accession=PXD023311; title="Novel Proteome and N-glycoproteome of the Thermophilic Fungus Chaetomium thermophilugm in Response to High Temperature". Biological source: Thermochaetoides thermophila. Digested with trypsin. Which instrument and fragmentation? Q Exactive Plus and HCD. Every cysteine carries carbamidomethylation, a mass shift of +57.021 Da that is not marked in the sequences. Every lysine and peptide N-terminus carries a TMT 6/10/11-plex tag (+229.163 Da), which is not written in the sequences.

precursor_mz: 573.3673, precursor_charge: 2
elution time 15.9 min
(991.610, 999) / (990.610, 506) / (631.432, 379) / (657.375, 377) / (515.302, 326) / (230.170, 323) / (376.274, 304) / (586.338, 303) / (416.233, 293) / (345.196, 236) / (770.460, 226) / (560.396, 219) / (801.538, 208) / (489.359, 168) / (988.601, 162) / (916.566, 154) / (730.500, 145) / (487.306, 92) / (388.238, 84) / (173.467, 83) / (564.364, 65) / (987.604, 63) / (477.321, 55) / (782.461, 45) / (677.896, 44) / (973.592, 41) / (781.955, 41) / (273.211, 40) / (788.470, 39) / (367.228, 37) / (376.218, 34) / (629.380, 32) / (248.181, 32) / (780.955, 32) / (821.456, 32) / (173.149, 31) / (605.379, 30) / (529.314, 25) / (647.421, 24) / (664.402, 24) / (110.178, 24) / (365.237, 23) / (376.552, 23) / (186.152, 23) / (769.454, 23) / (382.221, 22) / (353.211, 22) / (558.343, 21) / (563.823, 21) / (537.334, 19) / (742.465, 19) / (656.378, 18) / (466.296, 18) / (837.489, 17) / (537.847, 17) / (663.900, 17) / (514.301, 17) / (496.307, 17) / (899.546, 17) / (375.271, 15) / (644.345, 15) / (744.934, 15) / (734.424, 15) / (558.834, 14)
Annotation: {"whole tag": 230.17, "b(1)": 345.20, "y(1)": 376.27, "a(2)": 388.24, "b(2)": 416.23, "a(3)": 487.31, "y(2)": 489.36, "b(3)": 515.30, "a(4)": 558.34, "y(3)": 560.40, "precursor-18^2": 564.36, "b(4)": 586.34, "a(5)": 629.38, "y(4)": 631.43, "b(5)": 657.38, "y(5)": 730.50, "a(6)": 742.47, "b(6)": 770.46, "y(6)": 801.54}
Top candidate: DAVAAIK
Est. probability: 99%
Calculated monoisotopic mass: 1144.7222 Da; Share of listed intensity explained: 56%; Bond coverage: 6 of 6; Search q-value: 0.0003; Precursor neutral mass: 1144.720 Da; Residues whose order the peaks leave open: none